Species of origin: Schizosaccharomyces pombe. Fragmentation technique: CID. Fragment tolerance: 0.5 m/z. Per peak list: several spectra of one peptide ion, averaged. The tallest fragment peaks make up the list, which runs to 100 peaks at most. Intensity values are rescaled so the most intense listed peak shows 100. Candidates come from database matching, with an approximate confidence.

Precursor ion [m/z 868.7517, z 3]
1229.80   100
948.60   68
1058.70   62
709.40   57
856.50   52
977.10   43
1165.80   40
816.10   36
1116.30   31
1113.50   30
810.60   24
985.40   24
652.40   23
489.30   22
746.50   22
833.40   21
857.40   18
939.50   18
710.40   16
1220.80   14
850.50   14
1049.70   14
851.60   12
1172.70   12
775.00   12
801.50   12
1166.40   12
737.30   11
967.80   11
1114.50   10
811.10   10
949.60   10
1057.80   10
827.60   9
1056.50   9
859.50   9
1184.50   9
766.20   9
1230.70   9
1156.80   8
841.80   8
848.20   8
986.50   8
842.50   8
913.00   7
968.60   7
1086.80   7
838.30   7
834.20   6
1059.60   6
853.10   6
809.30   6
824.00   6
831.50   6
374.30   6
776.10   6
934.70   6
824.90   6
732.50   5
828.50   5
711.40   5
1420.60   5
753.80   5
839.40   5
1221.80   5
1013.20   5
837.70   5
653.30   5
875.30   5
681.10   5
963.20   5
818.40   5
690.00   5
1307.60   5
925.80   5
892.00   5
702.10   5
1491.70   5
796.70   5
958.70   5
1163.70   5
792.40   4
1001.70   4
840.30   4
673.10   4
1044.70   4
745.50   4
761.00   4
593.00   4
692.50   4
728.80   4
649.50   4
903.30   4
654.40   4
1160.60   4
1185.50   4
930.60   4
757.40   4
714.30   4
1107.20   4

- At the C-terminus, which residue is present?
  The residue is lysine (K).

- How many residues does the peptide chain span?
  A total of 24 residues.

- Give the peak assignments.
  [(1229.80, "b23++"), (948.60, "b18++"), (1058.70, "b20++"), (709.40, "y6"), (856.50, "y7"), (977.10, "b19++"), (1165.80, "b22++"), (816.10, "y15++"), (1116.30, "b21++"), (1113.50, "y10"), (810.60, "b16++"), (985.40, "y8"), (652.40, "y5"), (489.30, "y4"), (746.50, "b14++"), (857.40, "y7 isotope"), (939.50, "b18-H2O++"), (710.40, "y6 isotope"), (1220.80, "b23-H2O++ or y23-NH3++"), (1049.70, "b20-H2O++"), (1172.70, "y22++"), (775.00, "b15++"), (801.50, "b16-H2O++"), (737.30, "b14-H2O++"), (1114.50, "y10 isotope"), (1056.50, "y9"), (1184.50, "y11"), (766.20, "b15-H2O++"), (1156.80, "b22-H2O++"), (986.50, "y8 isotope"), (913.00, "y17++"), (374.30, "y3"), (1013.20, "y19++"), (653.30, "y5 isotope"), (1307.60, "b12"), (1491.70, "b14"), (649.50, "y12++"), (1160.60, "b11"), (1185.50, "y11 isotope")]

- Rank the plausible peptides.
  FLGDFTVGHEGFLAGAEFGYDVQK
Assignment confidence: 99%
Other contenders: none

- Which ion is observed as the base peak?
  The signal at m/z 1229.80 corresponds to b23++, namely the first 23 residues (FLGDFTVGHEGFLAGAEFGYDVQ), charge 2+.

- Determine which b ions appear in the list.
  b11, b12, b14, b15, b16, b18, b19, b20, b21, b22 and b23.